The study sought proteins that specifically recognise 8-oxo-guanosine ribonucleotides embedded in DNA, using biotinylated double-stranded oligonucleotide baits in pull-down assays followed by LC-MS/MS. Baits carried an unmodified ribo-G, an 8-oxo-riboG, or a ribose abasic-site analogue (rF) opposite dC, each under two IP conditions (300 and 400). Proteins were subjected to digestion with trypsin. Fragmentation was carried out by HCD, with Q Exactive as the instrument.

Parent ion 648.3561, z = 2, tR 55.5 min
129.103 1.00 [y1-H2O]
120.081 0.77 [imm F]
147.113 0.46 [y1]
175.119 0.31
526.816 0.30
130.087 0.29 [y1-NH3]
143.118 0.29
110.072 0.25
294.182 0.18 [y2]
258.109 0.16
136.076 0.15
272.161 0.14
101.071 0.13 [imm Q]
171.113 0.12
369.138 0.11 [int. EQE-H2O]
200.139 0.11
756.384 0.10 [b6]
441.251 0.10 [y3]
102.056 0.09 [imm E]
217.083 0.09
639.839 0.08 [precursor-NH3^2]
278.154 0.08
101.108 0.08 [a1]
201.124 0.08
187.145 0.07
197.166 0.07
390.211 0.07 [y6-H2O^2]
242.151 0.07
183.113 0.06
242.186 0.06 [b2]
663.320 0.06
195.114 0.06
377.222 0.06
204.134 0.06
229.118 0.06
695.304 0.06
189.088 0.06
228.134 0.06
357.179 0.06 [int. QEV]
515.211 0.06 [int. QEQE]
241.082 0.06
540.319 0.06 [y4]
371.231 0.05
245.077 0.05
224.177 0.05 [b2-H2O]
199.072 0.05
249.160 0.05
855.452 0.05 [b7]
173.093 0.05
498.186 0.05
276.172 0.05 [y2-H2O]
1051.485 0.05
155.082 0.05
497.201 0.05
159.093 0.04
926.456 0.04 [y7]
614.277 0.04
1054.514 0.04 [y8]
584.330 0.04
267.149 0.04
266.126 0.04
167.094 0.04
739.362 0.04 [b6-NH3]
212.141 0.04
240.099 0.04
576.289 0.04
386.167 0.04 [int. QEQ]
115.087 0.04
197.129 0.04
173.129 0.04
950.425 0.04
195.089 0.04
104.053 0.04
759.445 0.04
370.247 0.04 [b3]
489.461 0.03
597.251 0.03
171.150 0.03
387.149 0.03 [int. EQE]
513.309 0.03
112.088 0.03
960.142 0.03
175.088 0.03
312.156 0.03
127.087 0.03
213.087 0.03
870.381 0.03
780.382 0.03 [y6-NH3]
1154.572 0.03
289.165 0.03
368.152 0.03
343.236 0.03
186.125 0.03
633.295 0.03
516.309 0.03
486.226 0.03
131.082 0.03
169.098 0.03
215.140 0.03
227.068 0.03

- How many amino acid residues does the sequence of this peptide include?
  A total of 10 residues.

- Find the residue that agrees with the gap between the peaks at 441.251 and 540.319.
  Measured gap 99.068 versus residue mass 99.068: a match to valine (V).

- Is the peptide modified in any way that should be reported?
  No, none to report.

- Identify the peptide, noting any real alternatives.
  KLQEQEVFFK (confidence 0.99)

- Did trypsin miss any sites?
  The count is 1, after K1.